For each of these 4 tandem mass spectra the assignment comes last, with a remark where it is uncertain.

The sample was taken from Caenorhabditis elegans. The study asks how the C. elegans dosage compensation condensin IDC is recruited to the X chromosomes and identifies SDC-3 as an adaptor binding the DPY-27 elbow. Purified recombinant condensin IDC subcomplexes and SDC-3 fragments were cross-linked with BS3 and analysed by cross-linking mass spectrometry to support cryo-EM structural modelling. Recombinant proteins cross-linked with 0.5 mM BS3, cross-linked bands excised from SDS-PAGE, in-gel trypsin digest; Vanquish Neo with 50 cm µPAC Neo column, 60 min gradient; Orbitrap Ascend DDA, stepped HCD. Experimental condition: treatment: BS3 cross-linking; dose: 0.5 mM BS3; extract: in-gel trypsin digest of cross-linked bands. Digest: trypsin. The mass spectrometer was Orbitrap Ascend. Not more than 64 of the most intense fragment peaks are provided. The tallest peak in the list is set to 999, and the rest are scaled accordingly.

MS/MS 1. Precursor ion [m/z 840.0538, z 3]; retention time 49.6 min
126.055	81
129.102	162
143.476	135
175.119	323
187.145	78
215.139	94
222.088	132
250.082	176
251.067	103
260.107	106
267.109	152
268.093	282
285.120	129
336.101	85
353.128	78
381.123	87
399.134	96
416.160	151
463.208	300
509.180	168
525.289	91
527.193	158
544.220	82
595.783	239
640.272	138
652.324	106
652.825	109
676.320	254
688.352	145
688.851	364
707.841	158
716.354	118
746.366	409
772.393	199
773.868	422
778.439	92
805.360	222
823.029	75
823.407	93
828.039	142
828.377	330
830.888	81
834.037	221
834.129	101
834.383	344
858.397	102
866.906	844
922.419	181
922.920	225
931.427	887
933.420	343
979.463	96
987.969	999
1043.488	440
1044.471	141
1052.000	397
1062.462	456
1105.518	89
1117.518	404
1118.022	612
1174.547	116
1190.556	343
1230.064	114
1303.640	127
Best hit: (+42.01)-QNMQLEWDQLKEQENVC(+57.02)QR
Certainty: 30%
Labelled peaks:
175.12,y1
260.11,int. MQ
267.11,b2-H2O
268.09,b2-NH3
285.12,b2
399.13,b3-NH3
416.16,b3
463.21,y3
527.19,b4-NH3
544.22,b4
595.78,y9²⁺
640.27,b5-NH3
652.32,y10²⁺
652.83,y10²⁺ M+1
676.32,y5
707.84,y11-NH3²⁺
716.35,y11²⁺
773.87,y12²⁺
805.36,y6
834.38,precursor-NH3³⁺
858.40,y13-NH3²⁺
866.91,y13²⁺
922.42,y14-H2O²⁺
922.92,y14-NH3²⁺
931.43,y14²⁺
933.42,y7
979.46,y15-NH3²⁺
987.97,y15²⁺
1043.49,y16-NH3²⁺
1052.00,y16²⁺
1062.46,y8
1117.52,y17²⁺
1118.02,y17²⁺ M+1
1174.55,y18²⁺
1190.56,y9
1303.64,y10

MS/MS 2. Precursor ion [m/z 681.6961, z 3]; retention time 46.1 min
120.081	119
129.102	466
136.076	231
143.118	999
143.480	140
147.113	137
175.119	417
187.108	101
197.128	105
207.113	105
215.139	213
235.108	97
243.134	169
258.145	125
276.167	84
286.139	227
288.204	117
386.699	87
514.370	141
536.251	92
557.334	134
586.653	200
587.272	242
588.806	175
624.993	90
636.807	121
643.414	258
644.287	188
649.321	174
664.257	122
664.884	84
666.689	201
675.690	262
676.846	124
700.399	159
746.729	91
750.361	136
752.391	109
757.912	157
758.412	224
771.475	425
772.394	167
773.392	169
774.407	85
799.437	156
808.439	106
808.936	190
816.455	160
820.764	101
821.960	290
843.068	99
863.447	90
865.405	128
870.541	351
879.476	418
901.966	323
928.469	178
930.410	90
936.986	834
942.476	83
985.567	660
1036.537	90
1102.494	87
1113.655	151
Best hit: (+57.02)-IDDKDASQKDVQELLLR
Certainty: 75%
Labelled peaks:
143.12,a1
175.12,y1
215.14,int. EL-CO
243.13,int. EL
258.15,a2
286.14,b2
288.20,y2
514.37,y4
557.33,y9²⁺
586.65,y15³⁺
587.27,b10²⁺
624.99,y16³⁺
636.81,b11²⁺
643.41,y5
644.29,b5
664.88,y11²⁺
675.69,precursor-H2O³⁺
700.40,y12²⁺
757.91,y13²⁺
758.41,y13²⁺ M+1
771.48,y6
821.96,y14²⁺
870.54,y7
879.48,y15²⁺
928.47,y16-NH3²⁺
930.41,b8
936.99,y16²⁺
985.57,y8
1113.66,y9

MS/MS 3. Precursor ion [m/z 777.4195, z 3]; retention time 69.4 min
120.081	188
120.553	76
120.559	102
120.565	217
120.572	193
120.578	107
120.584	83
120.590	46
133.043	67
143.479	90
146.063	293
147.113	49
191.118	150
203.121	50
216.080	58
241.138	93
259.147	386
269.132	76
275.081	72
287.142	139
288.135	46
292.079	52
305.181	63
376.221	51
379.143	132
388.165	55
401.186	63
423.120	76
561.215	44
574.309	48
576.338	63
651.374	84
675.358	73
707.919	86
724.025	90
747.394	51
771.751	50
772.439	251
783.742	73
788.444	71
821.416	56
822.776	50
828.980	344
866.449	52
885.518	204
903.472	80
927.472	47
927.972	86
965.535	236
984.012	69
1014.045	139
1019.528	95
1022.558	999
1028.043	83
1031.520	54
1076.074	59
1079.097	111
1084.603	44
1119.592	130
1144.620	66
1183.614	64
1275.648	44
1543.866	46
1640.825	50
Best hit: (+42.01)-MINC(+57.02)LLELLELRVDTVAGTK
Certainty: 70%
Labelled peaks:
133.04,imm(C(cam))
146.06,a1
147.11,y1
259.15,a2
269.13,b2-H2O
275.08,int. NC(+57.02)
287.14,b2
305.18,y3
376.22,y4
388.17,int. INC(+57.02)
401.19,b3
561.22,b4
576.34,y6
651.37,y12²⁺
707.92,y13²⁺
771.75,precursor-NH3³⁺
772.44,y14²⁺
828.98,y15²⁺
885.52,y16²⁺
965.54,y17²⁺
1014.05,y18-NH3²⁺
1022.56,y18²⁺
1079.10,y19²⁺
1543.87,y14

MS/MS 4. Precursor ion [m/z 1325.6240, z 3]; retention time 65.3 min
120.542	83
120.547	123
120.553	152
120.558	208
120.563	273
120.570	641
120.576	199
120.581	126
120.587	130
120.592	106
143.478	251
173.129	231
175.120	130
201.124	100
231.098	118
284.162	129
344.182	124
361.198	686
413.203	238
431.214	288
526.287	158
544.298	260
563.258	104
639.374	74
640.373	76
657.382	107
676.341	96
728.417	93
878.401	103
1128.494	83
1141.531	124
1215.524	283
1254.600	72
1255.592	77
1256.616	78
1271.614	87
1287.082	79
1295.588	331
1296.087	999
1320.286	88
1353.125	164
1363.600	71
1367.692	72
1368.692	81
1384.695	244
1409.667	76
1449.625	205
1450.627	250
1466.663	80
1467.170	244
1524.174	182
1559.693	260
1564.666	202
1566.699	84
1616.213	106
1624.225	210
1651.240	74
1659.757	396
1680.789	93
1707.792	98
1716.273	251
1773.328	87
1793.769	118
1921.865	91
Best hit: SITEIIAEADNNIPSEQ(+0.98)IDKDIDSFSSYSDISDWR
Certainty: 40%
Labelled peaks:
173.13,a2
175.12,y1
201.12,b2
231.10,int. TE
284.16,b3-H2O
344.18,int. ITE
361.20,y2
413.20,b4-H2O
431.21,b4
526.29,b5-H2O
544.30,b5
563.26,y4
639.37,b6-H2O
657.38,b6
676.34,y5
728.42,b7
878.40,y7
1128.49,y9
1215.52,y10
1271.61,b12
1287.08,y22-H2O²⁺
1296.09,y22²⁺
1384.70,b13
1449.63,y12
1450.63,y12 M+1
1466.66,y25²⁺
1467.17,y25²⁺ M+1
1524.17,y26²⁺
1559.69,y27²⁺
1564.67,y13
1624.23,y28²⁺
1680.79,b16-NH3
1716.27,y30²⁺